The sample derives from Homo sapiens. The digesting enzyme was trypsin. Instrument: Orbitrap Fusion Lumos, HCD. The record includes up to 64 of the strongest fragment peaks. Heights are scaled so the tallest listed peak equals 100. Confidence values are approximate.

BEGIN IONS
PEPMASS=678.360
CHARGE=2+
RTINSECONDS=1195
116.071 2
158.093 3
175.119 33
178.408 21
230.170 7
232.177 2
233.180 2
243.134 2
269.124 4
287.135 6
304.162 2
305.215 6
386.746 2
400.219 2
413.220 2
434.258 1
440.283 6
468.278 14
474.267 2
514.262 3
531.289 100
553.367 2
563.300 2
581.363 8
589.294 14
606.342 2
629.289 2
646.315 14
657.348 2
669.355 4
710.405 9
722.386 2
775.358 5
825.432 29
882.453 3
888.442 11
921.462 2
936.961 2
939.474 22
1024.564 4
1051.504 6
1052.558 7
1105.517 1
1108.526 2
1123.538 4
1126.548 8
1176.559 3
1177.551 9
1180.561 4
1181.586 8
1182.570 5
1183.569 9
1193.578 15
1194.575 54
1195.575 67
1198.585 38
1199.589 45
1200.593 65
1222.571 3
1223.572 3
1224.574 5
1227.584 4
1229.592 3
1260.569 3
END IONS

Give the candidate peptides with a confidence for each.
[+304.2071]-YLEDGGLER
ID confidence: 99%

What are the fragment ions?
531.289 (y5), 175.119 (y1), 825.432 (b4), 939.474 (b6), 468.278 (b1), 646.315 (y6), 888.442 (y8), 710.405 (b3), 581.363 (b2), 1052.558 (b7), 440.283 (a1), 305.215 (tag ion), 287.135 (y2-NH3), 775.358 (y7), 669.355 (precursor-H2O^2), 1024.564 (a7), 882.453 (b5), 158.093 (y1-NH3), 514.262 (y5-NH3), 474.267 (y4), 400.219 (y3-NH3), 629.289 (y6-NH3), 304.162 (y2), 921.462 (b6-H2O), 243.134 (int LE), 553.367 (a2)